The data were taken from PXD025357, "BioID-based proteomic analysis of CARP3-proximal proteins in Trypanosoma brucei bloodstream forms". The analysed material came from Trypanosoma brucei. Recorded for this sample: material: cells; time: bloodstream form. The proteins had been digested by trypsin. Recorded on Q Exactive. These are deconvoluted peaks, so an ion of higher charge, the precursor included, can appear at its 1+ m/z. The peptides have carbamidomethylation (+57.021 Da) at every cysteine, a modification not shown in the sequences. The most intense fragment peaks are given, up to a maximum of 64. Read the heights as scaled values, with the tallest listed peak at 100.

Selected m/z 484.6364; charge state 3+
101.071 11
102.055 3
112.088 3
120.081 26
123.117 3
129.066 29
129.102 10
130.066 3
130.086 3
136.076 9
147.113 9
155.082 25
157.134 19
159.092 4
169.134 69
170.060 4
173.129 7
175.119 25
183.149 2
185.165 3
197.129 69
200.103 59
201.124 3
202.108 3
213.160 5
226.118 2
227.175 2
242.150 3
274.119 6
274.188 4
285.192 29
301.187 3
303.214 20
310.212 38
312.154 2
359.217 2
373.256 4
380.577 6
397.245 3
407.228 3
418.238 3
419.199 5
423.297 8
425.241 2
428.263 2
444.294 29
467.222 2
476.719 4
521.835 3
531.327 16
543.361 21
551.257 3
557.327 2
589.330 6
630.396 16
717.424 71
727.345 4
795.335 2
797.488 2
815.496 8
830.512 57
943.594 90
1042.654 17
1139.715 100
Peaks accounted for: y1 147.113, y2 303.214, y3 418.238, y4 531.327, y5 630.396, y6 717.424, y6++ 359.217, y7 830.512, y8 943.594, y9 1042.654, y9++ 521.835, y10 1139.715, b2 129.066, b3 200.103, y1-H2O 129.102, y1-NH3 130.086, a2 101.071, internal PV-CO 169.134, internal LS-CO 173.129, internal VL-CO 185.165, internal PV 197.129, internal LS 201.124, internal VL 213.160, internal LL 227.175, internal GAI 242.150, internal IPV 310.212, internal IPVL 423.297, R-NH3 immonium 112.088
Top hit: AGAIPVLLSVLDRK (99%)
PTMs: none; Chemical formula: C66H118N18O18; Calculated mass: 1450.8871 Da; Organism: Trypanosoma brucei; Order not shown by the fragments: A1-G2